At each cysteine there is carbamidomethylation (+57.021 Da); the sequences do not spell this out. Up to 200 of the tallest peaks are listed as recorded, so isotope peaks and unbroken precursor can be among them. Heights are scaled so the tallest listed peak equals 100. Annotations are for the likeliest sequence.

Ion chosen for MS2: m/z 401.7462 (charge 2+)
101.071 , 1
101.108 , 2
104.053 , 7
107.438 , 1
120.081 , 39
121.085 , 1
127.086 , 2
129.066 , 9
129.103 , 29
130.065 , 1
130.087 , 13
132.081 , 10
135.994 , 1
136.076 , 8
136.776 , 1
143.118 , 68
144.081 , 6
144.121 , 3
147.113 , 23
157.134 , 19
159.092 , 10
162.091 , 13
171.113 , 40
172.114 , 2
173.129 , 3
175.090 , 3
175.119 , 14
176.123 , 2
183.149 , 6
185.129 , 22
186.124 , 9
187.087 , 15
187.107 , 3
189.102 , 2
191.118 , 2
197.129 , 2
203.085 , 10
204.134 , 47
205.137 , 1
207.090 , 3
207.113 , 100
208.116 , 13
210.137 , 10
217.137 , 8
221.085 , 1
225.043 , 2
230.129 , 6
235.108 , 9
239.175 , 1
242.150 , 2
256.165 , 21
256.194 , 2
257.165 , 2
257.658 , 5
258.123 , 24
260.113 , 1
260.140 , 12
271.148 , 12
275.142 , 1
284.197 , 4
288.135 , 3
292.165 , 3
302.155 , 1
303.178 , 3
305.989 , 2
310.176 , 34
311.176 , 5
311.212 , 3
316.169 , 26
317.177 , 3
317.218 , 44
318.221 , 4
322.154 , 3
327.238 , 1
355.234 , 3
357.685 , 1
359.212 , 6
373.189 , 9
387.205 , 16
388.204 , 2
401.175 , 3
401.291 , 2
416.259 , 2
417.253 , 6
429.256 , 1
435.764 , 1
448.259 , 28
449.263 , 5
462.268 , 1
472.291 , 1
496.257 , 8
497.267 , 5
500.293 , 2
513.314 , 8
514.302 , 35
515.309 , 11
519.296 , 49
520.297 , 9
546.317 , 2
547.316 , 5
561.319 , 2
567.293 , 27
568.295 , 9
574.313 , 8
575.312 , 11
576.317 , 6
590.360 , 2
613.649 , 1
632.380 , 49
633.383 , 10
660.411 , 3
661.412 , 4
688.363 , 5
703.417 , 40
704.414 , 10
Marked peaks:
147.113	y1 +K
204.134	y2 +G
317.218	y3 +I
448.259	y4 +M
519.296	y5 +A
632.380	y6 +I
703.417	y7 +A
171.113	b2 +VA
284.197	b3 +I
355.234	b4 +A
129.103	y1-H2O
130.087	y1-NH3
186.124	y2-H2O
187.107	y2-NH3
143.118	a2
327.238	a4
256.165	int AIA
302.155	int MIG
316.169	int IAM
373.189	int AMIG
387.205	int AIAM
429.256	int IAMI
101.108	imm K
104.053	imm M
144.121	a2 isotope
172.114	b2 isotope
205.137	y2 isotope
318.221	y3 isotope
449.263	y4 isotope
520.297	y5 isotope
633.383	y6 isotope
704.414	y7 isotope
ID: VAIAMIGK
Est. probability: 99%
Molecular formula: C36H67N9O9S; Species: Clostridioides difficile; Measured neutral mass: 801.478 Da; Order not shown by the fragments: none

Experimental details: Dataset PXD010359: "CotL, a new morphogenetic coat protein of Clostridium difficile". This one is from Clostridioides difficile 630. Sample conditions: strain: 630; material: spores; extract: total spore proteins, urea 8 M. The protein sample was treated with trypsin for digestion. Which instrument and fragmentation? Q Exactive HF and HCD.